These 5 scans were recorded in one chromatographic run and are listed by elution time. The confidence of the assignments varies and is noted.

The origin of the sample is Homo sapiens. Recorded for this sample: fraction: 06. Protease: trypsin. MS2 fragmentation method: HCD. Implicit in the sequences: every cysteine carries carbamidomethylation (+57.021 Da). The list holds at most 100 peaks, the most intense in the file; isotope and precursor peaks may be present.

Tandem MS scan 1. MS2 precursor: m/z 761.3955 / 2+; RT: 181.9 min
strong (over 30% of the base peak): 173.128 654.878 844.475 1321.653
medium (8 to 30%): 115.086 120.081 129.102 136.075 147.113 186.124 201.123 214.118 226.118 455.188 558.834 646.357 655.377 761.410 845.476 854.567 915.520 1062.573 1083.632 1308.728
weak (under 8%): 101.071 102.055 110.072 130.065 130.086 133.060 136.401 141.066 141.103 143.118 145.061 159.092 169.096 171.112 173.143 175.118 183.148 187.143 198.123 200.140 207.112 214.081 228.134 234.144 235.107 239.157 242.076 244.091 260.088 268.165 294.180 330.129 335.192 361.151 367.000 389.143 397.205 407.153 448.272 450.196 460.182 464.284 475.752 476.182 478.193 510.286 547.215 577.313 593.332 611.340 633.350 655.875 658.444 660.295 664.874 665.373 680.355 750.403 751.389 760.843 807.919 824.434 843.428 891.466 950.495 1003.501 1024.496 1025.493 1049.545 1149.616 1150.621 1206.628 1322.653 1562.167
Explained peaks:
imm E 102.055
imm F 120.081
y1-H2O 129.102
y1-NH3 130.086
internal AP-CO 141.103
internal GL-CO 143.118
internal GS 145.061
y1 147.113
internal AP 169.096
internal GL 171.112
a2 173.128
b2 201.123
internal SF-CO 207.112
internal APG 226.118
y2 234.144
internal SF 235.107
internal N[Deamidated]GS-H2O 242.076
internal N[Deamidated]GS 260.088
internal PGL 268.165
y3 335.192
internal PGLE 397.205
internal N[Deamidated]GSF 407.153
y4 448.272
y5 577.313
internal PGLEIT 611.340
b7-H2O 660.295
y8 844.475
y8 isotope 845.476
y9 915.520
y10 1062.573
y11 1149.616
y11 isotope 1150.621
y12 1206.628
y13 1321.653
y13 isotope 1322.653
Putative IDs:
#1 SIN[Deamidated]GSFAPGLEITSK	99%
Modifications: deamidation on N3 | Calculated mass: 1520.7722 Da | Explained intensity: 55% | Bonds covered: 11 of 14

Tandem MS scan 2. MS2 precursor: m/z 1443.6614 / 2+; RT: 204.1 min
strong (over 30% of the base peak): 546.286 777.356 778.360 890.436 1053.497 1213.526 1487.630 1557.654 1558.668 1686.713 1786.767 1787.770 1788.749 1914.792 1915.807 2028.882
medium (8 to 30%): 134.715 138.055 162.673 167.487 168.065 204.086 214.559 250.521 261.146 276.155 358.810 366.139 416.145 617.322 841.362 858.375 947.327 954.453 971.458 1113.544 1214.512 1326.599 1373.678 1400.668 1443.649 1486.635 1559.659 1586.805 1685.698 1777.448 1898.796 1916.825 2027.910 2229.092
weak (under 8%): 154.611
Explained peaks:
y2 276.155
y5 546.286
y6 617.322
y7 777.356
y7 isotope 778.360
b8-NH3 841.362
b8 858.375
y8 890.436
b9-NH3 954.453
b9 971.458
y9 1053.497
y10 1213.526
y11 1326.599
y12 1486.635
y12 isotope 1487.630
y13 1557.654
y13 isotope 1558.668
y13 2nd isotope 1559.659
y15 1786.767
y15 isotope 1787.770
y17 2027.910
Putative IDs:
#1 LENEGDSLLQTQACLCYICAGNVEK at M+1	90%
Modifications: only the fixed ones | Calculated mass: 2884.3041 Da | Explained intensity: 59% | Bonds covered: 13 of 24

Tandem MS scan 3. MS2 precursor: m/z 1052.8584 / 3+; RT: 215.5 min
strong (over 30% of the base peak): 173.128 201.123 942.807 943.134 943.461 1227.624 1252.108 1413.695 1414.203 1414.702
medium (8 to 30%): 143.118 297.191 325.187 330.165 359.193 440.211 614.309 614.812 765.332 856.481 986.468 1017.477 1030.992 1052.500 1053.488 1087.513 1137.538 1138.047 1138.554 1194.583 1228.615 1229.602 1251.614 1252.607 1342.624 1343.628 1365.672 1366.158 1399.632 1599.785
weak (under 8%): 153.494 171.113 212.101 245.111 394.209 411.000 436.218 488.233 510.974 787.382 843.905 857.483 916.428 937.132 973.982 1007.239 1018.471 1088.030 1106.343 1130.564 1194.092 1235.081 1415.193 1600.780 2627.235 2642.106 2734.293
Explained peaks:
internal GI-CO 143.118
internal GI 171.113
a2 173.128
b2 201.123
internal PGG 212.101
y2-NH3 245.111
internal PGGI 325.187
b3 330.165
y3 359.193
internal PGGID 440.211
y4 488.233
y11 2+ 614.309
y11 2+ isotope 614.812
y7 787.382
y8 916.428
y9 1017.477
y10 1130.564
y22 2+ 1137.538
y22 2+ isotope 1138.047
y22 2+ 2nd isotope 1138.554
y23 2+ 1194.092
y23 2+ isotope 1194.583
y11 1227.624
y24 2+ 1251.614
y24 2+ isotope 1252.108
y24 2+ 2nd isotope 1252.607
y12 1342.624
y12 isotope 1343.628
y28 2+ 1413.695
y28 2+ isotope 1414.203
y28 2+ 2nd isotope 1414.702
y28 2+ 3rd isotope 1415.193
Putative IDs:
#1 SIEPGGIDITLSSSLSQAGDPITEGNKEPDK at M+1	90%
Modifications: none | Calculated mass: 3154.5517 Da | Explained intensity: 61% | Bonds covered: 13 of 30

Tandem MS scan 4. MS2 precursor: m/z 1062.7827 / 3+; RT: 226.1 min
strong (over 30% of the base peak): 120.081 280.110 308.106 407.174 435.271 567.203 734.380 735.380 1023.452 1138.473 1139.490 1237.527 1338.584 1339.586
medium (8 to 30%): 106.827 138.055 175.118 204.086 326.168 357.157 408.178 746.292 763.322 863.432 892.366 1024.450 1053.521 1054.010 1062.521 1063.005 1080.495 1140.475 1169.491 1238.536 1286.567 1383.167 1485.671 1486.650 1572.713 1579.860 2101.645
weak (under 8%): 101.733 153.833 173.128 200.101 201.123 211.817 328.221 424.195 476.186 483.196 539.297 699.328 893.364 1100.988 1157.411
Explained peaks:
imm F 120.081
internal TV-CO 173.128
y1 175.118
internal TV 201.123
a2 280.110
b2 308.106
internal PVE 326.168
internal VCP 357.157
b3 407.174
b3 isotope 408.178
y3 435.271
b4 567.203
y6 734.380
y6 isotope 735.380
b6 763.322
y7 863.432
b7 892.366
b7 isotope 893.364
y8 1023.452
y8 isotope 1024.450
y9 1138.473
y11 1338.584
y11 isotope 1339.586
y12 1485.671
y13 1572.713
Putative IDs:
#1 CFVCPVEYNNDTNSFTVDCEPSDLFR at M+1	90%
Modifications: only the fixed ones | Calculated mass: 3184.3212 Da | Explained intensity: 66% | Bonds covered: 14 of 25

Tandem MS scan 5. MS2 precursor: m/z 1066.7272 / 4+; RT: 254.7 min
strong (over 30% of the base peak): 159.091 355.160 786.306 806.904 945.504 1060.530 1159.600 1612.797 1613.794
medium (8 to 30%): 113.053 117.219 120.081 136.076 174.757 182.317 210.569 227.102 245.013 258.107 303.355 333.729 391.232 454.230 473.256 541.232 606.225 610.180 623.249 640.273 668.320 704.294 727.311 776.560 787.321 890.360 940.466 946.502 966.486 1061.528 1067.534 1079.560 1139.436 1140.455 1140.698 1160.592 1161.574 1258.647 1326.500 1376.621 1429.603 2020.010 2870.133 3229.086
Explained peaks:
imm F 120.081
imm Y 136.076
imm W 159.091
internal PE 227.102
internal QE 258.107
internal QPE 355.160
y3 391.232
internal PEQV 454.230
y8 2+ 473.256
internal PNSQN 541.232
b5-NH3 606.225
b5 623.249
internal PEQVVD 668.320
internal PNSQNW 727.311
b6 786.306
y14 2+ 806.904
y8 945.504
y8 isotope 946.502
y9 1060.530
y9 isotope 1061.528
y10 1159.600
y11 1258.647
y14 1612.797
y14 isotope 1613.794
Putative IDs:
#1 MAYQEYPNSQNWPEDTNFCFQPEQVVDPIQTDPFK at M+1	55%